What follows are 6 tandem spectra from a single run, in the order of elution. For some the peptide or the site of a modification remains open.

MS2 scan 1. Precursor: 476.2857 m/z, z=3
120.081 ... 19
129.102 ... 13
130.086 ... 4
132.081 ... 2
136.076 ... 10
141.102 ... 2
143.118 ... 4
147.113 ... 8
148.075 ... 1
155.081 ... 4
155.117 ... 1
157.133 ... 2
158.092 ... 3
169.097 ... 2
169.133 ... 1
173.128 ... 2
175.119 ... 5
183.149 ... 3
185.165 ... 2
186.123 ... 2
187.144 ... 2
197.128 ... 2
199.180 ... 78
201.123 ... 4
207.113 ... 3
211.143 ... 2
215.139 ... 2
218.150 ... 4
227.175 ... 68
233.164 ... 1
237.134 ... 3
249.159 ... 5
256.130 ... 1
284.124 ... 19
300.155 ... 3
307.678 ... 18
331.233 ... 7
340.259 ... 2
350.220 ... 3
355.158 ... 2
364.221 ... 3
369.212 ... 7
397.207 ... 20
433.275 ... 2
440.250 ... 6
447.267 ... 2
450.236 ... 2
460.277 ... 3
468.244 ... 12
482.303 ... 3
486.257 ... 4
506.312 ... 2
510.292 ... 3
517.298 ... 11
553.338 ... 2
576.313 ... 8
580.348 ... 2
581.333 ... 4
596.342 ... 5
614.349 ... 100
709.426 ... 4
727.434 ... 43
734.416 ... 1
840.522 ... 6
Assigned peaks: 147.113 y1 +K; 433.275 y4 +TGK; 580.348 y5 +F; 237.134 b2 +VH; 350.220 b3 +L; 506.312 b5 +VG; 734.416 b7 +ID; 129.102 y1-H2O; 130.086 y1-NH3; 120.081 Imm-F
Proposed sequence: VHLVGIDIFTGKK
Conf.: likely
Neutral mass: 1425.835 Da

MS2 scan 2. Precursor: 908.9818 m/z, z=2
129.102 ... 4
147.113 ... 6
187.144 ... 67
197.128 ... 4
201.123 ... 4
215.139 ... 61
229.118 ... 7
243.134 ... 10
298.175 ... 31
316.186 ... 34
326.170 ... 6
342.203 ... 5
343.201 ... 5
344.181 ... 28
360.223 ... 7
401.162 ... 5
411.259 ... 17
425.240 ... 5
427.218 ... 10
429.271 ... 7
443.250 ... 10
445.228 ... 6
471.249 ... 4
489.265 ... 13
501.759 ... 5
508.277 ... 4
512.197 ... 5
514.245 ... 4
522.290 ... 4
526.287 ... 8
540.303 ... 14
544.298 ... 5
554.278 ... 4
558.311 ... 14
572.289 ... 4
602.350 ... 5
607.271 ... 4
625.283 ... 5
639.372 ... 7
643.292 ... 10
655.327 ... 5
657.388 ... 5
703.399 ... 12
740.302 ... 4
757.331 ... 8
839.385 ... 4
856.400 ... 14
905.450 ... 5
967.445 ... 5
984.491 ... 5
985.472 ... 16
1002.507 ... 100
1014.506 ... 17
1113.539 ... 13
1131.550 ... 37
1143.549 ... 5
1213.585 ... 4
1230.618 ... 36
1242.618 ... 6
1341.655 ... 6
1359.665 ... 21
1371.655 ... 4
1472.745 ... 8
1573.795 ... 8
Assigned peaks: 147.113 y1 +K; 342.203 b3 +LID; 443.250 b4 +T; 544.298 b5 +T; 129.102 y1-H2O; 558.311 y4-H2O; 1014.506 y8-H2O; 508.277 y8-NH3^2; 1573.795 y13-NH3; 425.240 b4-H2O; 526.287 b5-H2O; 655.327 b6-NH3
Proposed sequence: LIDTTQINARDWSRK
Conf.: very likely
PTMs: none
Chemical formula: C78H129N25O25
Mass error: -5.6 ppm
Matched intensity: 11%
Neutral mass: 1815.949 Da

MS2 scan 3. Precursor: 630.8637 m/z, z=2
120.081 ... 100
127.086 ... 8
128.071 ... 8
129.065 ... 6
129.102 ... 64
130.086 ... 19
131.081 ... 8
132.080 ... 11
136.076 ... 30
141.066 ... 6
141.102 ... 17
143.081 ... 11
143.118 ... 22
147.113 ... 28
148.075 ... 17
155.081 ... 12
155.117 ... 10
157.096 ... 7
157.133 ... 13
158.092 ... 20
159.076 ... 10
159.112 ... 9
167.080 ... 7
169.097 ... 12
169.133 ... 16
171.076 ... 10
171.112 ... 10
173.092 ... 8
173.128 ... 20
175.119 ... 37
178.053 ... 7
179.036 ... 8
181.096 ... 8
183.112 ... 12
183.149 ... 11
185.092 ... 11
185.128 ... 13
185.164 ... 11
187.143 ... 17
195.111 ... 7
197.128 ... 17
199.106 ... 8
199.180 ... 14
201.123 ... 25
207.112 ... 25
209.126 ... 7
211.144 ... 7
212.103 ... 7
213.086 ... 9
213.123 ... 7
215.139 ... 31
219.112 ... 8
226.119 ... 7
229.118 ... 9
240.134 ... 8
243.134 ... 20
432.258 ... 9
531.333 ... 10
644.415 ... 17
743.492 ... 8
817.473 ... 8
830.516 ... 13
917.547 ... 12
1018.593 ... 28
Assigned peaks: 175.119 y1 +R; 432.258 y4 +SGL; 531.333 y5 +V; 644.415 y6 +L; 743.492 y7 +V; 830.516 y8 +S; 917.547 y9 +S; 1018.593 y10 +T; 243.134 b2 +LQ[Deamidated]; 158.092 y1-NH3; 215.139 a2
Proposed sequence: LQ[Deamidated]TSSVLVSGLR
Conf.: near certain
PTMs: deamidation on Q2
Chemical formula: C54H97N15O19
Mass error: +3.4 ppm
Matched intensity: 21%
Species: Homo sapiens
Neutral mass: 1259.713 Da

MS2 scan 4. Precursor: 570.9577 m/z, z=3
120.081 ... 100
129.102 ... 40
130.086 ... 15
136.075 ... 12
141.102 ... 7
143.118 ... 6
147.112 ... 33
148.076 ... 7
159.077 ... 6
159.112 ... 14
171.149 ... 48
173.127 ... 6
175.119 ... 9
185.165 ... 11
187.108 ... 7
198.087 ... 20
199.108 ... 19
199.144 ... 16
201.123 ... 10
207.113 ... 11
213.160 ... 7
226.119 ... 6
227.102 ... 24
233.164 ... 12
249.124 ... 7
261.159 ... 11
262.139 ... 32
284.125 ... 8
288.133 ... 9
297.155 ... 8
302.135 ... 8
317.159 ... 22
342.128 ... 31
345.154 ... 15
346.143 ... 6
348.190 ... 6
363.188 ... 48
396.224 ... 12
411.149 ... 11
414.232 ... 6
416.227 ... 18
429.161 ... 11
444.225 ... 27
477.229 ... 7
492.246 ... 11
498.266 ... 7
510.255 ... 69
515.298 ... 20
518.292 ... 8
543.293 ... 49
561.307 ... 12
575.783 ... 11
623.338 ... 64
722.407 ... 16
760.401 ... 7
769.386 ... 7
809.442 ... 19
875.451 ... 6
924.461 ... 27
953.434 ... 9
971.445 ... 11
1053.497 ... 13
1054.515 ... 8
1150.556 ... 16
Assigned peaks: 147.112 y1 +K; 262.139 y2 +D; 561.307 y5 +LGE; 492.246 y9^2; 924.461 b9; 1053.497 b10 +E; 1150.556 b11 +P; 129.102 y1-H2O; 130.086 y1-NH3; 543.293 y5-H2O; 769.386 y7-H2O; 809.442 b8-H2O; 1054.515 b10 13C
Proposed sequence: PGLM[Oxidation]ALEVPEPLGEDK
Conf.: toss-up
Neutral mass: 1709.851 Da

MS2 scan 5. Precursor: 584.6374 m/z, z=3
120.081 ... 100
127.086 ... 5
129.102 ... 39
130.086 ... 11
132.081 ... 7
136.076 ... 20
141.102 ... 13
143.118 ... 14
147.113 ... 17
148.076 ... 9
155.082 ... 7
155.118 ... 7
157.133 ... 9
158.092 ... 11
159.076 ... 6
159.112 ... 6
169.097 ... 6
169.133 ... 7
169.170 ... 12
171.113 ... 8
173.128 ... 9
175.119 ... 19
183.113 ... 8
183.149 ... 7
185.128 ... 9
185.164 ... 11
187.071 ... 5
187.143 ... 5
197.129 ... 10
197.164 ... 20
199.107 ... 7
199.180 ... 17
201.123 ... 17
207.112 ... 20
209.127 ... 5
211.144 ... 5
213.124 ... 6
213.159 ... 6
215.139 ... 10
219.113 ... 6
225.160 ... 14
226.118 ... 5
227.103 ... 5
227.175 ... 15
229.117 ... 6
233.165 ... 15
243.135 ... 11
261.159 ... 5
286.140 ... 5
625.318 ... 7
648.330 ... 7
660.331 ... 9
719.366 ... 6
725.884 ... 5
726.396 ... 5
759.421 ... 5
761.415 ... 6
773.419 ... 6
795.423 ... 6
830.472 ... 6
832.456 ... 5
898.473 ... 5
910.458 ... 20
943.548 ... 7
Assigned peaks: 175.119 y1 +R; 910.458 y7; 171.113 b2 +LG; 898.473 b11; 158.092 y1-NH3; 143.118 a2; 136.076 Imm-Y
Proposed sequence: LGAAAADAVTGRTEEYR as its M+1 isotope
Conf.: likely
Other contenders: AYAFFVTATYESLLR, long shot
The evidence is split between these peptides.
Neutral mass: 1750.890 Da (M+1 peak)

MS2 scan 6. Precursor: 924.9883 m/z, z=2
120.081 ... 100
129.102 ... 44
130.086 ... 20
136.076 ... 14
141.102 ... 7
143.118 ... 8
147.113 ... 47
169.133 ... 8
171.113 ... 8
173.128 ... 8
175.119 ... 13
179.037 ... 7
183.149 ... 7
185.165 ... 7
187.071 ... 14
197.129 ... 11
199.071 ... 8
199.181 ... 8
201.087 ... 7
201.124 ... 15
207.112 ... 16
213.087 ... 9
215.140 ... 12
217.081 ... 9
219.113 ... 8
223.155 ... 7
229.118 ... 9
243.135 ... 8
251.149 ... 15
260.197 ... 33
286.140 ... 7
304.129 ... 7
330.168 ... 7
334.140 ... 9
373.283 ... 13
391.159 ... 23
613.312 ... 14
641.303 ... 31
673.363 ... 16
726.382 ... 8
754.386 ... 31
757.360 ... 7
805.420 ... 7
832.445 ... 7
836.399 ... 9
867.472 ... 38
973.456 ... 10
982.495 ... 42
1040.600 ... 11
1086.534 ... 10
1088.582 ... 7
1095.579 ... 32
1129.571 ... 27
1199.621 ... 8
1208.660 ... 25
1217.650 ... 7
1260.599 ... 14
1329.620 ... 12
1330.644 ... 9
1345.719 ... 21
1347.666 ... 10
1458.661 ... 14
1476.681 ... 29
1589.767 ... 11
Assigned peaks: 147.113 y1 +K; 260.197 y2 +L; 373.283 y3 +I; 1095.579 y9; 1208.660 y10 +L; 1345.719 y11 +H; 673.363 y11^2; 187.071 b2 +N[Deamidated]A; 334.140 b3 +F; 391.159 b4 +G; 641.303 b6 +LH; 754.386 b7 +L; 867.472 b8 +I; 982.495 b9 +D; 1129.571 b10 +F; 1260.599 b11 +M; 1476.681 b13 +SE; 1589.767 b14 +I; 129.102 y1-H2O; 130.086 y1-NH3; 1329.620 b12-H2O; 1458.661 b13-H2O; 613.312 a6; 143.118 int(GL-CO); 171.113 int(GL); 199.071 int(SE-H2O); 201.124 int(ID-CO); 215.140 int(EI-CO); 217.081 int(SE); 219.113 int(AF); 223.155 int(LH-CO); 229.118 int(ID); 243.135 int(EI); 251.149 int(LH); 330.168 int(SEI); 120.081 Imm-F; 1330.644 b12-H2O 13C
Proposed sequence: N[Deamidated]AFGLHLIDFMSEILK
Conf.: near certain
PTMs: deamidation on N1
Chemical formula: C86H133N19O24S
Mass error: +7.0 ppm
Matched intensity: 77%
Species: Homo sapiens
Neutral mass: 1847.962 Da

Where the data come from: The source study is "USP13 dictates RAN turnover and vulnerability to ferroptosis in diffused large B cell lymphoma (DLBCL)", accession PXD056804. Source species: Homo sapiens. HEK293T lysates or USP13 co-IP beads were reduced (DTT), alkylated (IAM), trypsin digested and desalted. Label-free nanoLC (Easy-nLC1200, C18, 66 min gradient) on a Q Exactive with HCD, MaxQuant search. Recorded for this sample: strain: HEK293T; material: cells; genotype: empty vector; medium: DMEM with 10% fetal bovine serum; time: 48 h after transfection. Digestion was done with trypsin. Recorded with HCD fragmentation (instrument: Q Exactive).